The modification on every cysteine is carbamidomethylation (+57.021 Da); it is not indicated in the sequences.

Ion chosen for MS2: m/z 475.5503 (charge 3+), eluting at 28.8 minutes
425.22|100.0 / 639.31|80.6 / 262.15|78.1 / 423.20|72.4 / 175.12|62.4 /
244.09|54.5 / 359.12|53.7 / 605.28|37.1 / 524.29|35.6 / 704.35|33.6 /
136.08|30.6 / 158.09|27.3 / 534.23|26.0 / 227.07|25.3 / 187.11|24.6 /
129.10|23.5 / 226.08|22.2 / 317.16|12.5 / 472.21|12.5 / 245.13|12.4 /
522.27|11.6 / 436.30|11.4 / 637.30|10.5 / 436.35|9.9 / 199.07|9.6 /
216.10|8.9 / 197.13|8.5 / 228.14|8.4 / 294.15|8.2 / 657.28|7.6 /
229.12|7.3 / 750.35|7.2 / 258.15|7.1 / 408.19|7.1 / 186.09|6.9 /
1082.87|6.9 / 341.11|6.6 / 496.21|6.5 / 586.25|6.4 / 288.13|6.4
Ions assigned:
- 175.12: y1
- 262.15: y2
- 425.22: y3
- 524.29: y4
- 639.31: y5
- 244.09: b2
- 359.12: b3
- 472.21: b4
- 586.25: b5
- 657.28: b6
- 158.09: y1-NH3
- 245.13: y2-NH3
- 408.19: y3-NH3
- 750.35: y6-H2O
- 226.08: b2-H2O
- 227.07: b2-NH3
- 341.11: b3-H2O
- 216.10: a2
- 186.09: internal-NA
- 228.14: internal-LN
- 229.12: internal-DL
- 136.08: immonium Y
Best hit: NEDLNAEDVYSR (firm)
Molecular formula: C58H89N17O25; Theoretical neutral mass: 1423.6216 Da; Precursor error: +5.3 ppm; Protein's organism: Homo sapiens; Order taken from the database: N1-E2

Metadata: Sample species: Homo sapiens. Digested with trypsin. Which fragmentation method? HCD.